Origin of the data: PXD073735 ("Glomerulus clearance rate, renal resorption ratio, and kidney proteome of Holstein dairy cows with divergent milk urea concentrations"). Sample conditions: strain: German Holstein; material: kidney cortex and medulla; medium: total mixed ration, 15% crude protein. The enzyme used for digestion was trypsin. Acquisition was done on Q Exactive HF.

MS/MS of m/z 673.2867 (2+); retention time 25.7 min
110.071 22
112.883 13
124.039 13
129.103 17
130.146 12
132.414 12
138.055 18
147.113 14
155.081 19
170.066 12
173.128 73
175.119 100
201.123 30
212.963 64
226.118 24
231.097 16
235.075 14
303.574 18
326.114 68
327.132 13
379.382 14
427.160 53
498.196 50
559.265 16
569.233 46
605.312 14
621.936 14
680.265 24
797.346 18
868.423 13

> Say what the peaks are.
{"y1": 175.119, "y2": 326.114, "y3": 427.160, "y4": 498.196, "y5": 569.233, "b3-H2O": 226.118, "y6-H2O": 680.265, "b2-H2O": 155.081, "y7": 797.346, "internal M[Oxidation]S": 235.075}

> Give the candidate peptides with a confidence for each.
1) ATAM[Oxidation]SAVEAATC[Trioxidation]R, 90%

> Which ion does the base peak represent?
m/z 175.119 corresponds to y1, i.e. the last residue (R), charge 1+.

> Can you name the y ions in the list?
y1, y2, y3, y4, y5 and y7.

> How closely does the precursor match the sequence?
The computed m/z is 673.2898; the error is therefore -4.5 ppm.

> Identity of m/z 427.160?
m/z 427.160 = y3; the last 3 residues (TCR), charge 1+.